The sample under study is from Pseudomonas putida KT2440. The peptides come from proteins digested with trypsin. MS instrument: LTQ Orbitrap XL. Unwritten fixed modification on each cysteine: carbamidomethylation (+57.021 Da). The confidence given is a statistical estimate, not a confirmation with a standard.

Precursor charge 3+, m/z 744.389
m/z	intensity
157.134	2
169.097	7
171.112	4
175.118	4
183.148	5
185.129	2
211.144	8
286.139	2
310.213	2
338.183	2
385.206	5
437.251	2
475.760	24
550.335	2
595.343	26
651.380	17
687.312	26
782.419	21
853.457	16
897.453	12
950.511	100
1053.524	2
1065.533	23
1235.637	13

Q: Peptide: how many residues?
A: Residue count: 21.

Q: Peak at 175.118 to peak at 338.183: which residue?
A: The distance between the peaks is 163.065, which fits the residue mass of tyrosine (Y), 163.063.

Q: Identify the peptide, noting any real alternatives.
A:
1. ALADCGVPLVGLDPAMTLVYR (99%)

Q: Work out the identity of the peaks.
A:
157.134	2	a2
169.097	7	internal-PA
171.112	4	internal-GL
175.118	4	y1
183.148	5	internal-PL-CO
185.129	2	b2
211.144	8	internal-PL
286.139	2	internal-GLD
310.213	2	internal-VPL
338.183	2	y2
385.206	5	internal-VGLD
437.251	2	y3
475.760	24	y8++
550.335	2	y4
595.343	26	internal-PLVGLD
651.380	17	y5
687.312	26	b7
782.419	21	y6
853.457	16	y7
897.453	12	b9
950.511	100	y8
1053.524	2	b11
1065.533	23	y9
1235.637	13	y11

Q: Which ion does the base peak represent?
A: The annotation at m/z 950.511 is y8, which stands for the last 8 residues (PAMTLVYR), charge 1+.

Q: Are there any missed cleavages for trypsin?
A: Count: 0.

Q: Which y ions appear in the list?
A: y1, y2, y3, y4, y5, y6, y7, y8, y9 and y11.